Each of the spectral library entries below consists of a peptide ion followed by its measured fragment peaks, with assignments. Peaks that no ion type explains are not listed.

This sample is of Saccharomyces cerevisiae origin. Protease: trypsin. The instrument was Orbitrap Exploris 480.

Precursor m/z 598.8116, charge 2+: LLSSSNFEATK
101.108	15	immonium K
102.055	22	immonium E
120.081	40	immonium F
129.102	135	y1-H2O
130.086	92	y1-NH3
147.078	15	SS-CO internal
147.113	174	y1
157.060	19	SS-H2O internal
173.128	31	LS-CO internal
175.071	28	SS internal
183.112	16	LS-H2O internal
199.180	626	a2
201.124	35	LS internal
227.176	204	b2
248.161	48	y2
262.119	19	NF internal
270.143	77	LSS-H2O internal
288.156	43	LSS internal
314.210	33	b3
319.199	72	y3
348.155	17	FEA internal
430.232	32	y4-H2O
448.241	61	y4
478.195	33	SNFE internal
533.266	21	y10-H2O²⁺
595.307	64	y5
709.358	62	y6
796.382	146	y7
865.402	21	y8-H2O
883.413	183	y8
952.430	66	y9-H2O
970.447	999	y9
1065.519	37	y10-H2O
1083.539	125	y10
Estimated probability: 99%

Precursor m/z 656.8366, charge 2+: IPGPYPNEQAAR
127.087	66	PG-CO internal
136.076	41	immonium Y
155.082	174	PG internal
175.120	58	y1
183.149	85	a2
211.144	36	b2
233.130	98	PY-CO internal
261.125	65	PY internal
318.145	47	GPY internal
393.200	161	y7²⁺
415.198	92	PGPY internal
445.253	43	y4
474.729	79	y8²⁺
523.261	143	y9²⁺
551.769	140	y10²⁺
600.293	999	y11²⁺
688.343	62	y6
785.388	957	y7
948.457	141	y8
1045.512	192	y9
1102.527	527	y10
1199.578	108	y11
Estimated probability: 99%

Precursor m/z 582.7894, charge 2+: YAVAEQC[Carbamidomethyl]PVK
101.071	38	immonium Q
129.102	70	y1-H2O
130.086	44	y1-NH3
136.076	974	immonium Y
143.118	120	AV-CO internal
147.113	135	y1
169.133	49	PV-CO internal
171.113	131	AV internal
197.129	37	PV internal
201.086	25	AE internal
207.113	723	a2
235.108	894	b2
242.150	21	AVA internal
246.181	35	y2
289.096	32	QC[Carbamidomethyl] internal
325.224	28	y3-H2O
329.143	37	AEQ internal
334.178	113	b3
343.234	340	y3
357.158	64	C[Carbamidomethyl]PV internal
485.258	35	y4-H2O
486.234	24	y4-NH3
503.263	187	y4
614.294	82	y5-NH3
631.322	155	y5
742.355	78	y6-H2O
760.367	386	y6
814.377	26	y7-NH3
831.402	999	y7
930.470	667	y8
1001.512	300	y9
Estimated probability: 99%

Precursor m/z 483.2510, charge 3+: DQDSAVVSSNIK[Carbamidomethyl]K
129.102	78	y1-H2O
130.087	34	y1-NH3
131.082	31	SA-CO internal
143.118	69	AV-CO internal
147.113	103	y1
157.061	31	SS-H2O internal
159.077	60	SA internal
159.113	30	VS-CO internal
169.097	60	VS-H2O internal
171.113	48	AV internal
171.149	102	VV-CO internal
175.071	53	SS internal
184.072	45	SN-H2O internal
185.055	108	DS-H2O internal
187.107	38	VS internal
199.144	44	VV internal
202.083	43	SN internal
203.066	58	DS internal
216.098	41	a2
226.082	75	b2-H2O
227.066	160	b2-NH3
244.092	220	b2
256.093	335	DSA-H2O internal
258.144	77	SAV internal
274.103	268	DSA internal
289.113	74	SSN internal
299.208	29	IK[Carbamidomethyl] internal
323.697	52	y5²⁺
332.229	289	y2
342.092	54	b3-NH3
359.120	71	b3
367.213	133	y6²⁺
373.171	157	DSAV internal
388.185	25	VSSN internal
402.198	53	SSNI internal
416.749	144	y7²⁺
428.141	40	b4-H2O
429.126	19	b4-NH3
445.313	94	y3
446.150	24	b4
466.285	60	y8²⁺
499.177	108	b5-H2O
500.163	85	b5-NH3
501.801	42	y9²⁺
517.183	91	b5
559.359	116	y4
598.247	43	b6-H2O
599.233	54	b6-NH3
602.826	39	y11²⁺
616.258	71	b6
646.389	266	y5
715.406	40	y6-H2O
716.399	23	y6-NH3
733.419	999	y6
814.479	39	y7-H2O
815.469	24	y7-NH3
832.488	594	y7
931.551	108	y8
1002.600	20	y9
Estimated probability: 85%

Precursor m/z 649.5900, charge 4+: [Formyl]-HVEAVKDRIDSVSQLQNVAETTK
101.071	657	immonium Q
110.072	124	immonium H
129.102	184	y1-H2O
147.113	152	y1
166.061	432	b1
186.124	111	NV-CO internal
198.088	68	SQ-H2O internal
201.087	61	EA internal
214.120	93	NV internal
216.097	124	SQ internal
230.149	52	y2-H2O
237.134	190	a2
242.150	79	QL internal
243.109	69	QN internal
248.160	123	y2
265.130	399	b2
349.208	248	y3
394.171	300	b3
436.727	140	y8-H2O²⁺
437.219	58	y8-NH3²⁺
460.239	134	y4-H2O
465.209	395	b4
478.251	201	y4
488.924	94	b13³⁺
531.278	57	y5-H2O
531.606	91	b14³⁺
549.287	961	y5
564.279	162	b5
596.307	183	b10²⁺
630.823	154	b11-H2O²⁺
639.823	328	b11²⁺
680.357	258	b12-H2O²⁺
689.359	437	b12²⁺
723.870	574	b13-H2O²⁺
732.877	611	b13²⁺
745.375	161	y7-NH3
762.399	999	y7
787.900	638	b14-H2O²⁺
796.904	942	b14²⁺
844.441	111	b15-H2O²⁺
844.949	129	b15-H2O²⁺ 13C
853.445	240	b15²⁺
872.444	85	y8-H2O
873.430	420	y8-NH3
890.456	418	y8
908.968	70	b16-NH3²⁺
917.482	128	b16²⁺
974.489	88	b17²⁺
1003.535	124	y9
1200.632	114	y11-H2O
1377.726	52	b12
Estimated probability: 85%